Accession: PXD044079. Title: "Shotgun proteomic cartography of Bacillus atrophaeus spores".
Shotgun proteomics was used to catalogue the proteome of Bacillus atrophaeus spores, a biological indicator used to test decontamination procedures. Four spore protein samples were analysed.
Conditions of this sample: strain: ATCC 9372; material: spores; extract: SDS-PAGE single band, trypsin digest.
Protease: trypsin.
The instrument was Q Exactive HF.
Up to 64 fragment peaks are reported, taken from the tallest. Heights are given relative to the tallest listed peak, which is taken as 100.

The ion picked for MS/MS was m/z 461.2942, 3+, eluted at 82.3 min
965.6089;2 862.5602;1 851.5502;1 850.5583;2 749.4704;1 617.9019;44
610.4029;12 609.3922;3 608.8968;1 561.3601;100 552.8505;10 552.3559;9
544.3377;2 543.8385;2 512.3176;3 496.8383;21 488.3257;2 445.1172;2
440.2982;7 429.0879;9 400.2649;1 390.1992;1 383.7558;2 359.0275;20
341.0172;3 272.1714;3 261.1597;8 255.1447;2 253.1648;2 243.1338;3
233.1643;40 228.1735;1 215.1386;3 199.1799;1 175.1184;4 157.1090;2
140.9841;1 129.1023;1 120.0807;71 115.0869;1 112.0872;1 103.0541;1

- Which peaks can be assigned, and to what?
  175.1184 y1; 272.1714 y2; 400.2649 y3; 610.4029 y5; 383.7558 y6 2+; 440.2982 y7 2+; 496.8383 y8 2+; 561.3601 y9 2+; 617.9019 y10 2+; 261.1597 b2; 390.1992 b3; 157.1090 y1-H2O; 255.1447 y2-NH3; 749.4704 y6-NH3; 862.5602 y7-NH3; 488.3257 y8-NH3 2+; 552.3559 y9-H2O 2+; 552.8505 y9-NH3 2+; 608.8968 y10-H2O 2+; 609.3922 y10-NH3 2+; 233.1643 a2; 215.1386 internal-LE-CO; 243.1338 internal-LE; 512.3176 internal-ELLR; 112.0872 immonium R-NH3; 120.0807 immonium F

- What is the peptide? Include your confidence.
  FLELLRPLKPR
Probability: 0.99

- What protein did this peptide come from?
  Bifunctional cytochrome P450/NADPH--P450 reductase (BATR1942_01195, A0ABN3Z921), residues 830 to 840.

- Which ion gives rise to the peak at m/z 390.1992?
  m/z: 390.1992 | Ion: b3 | Description: the first 3 residues (FLE), charge 1+

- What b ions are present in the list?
  b2 and b3.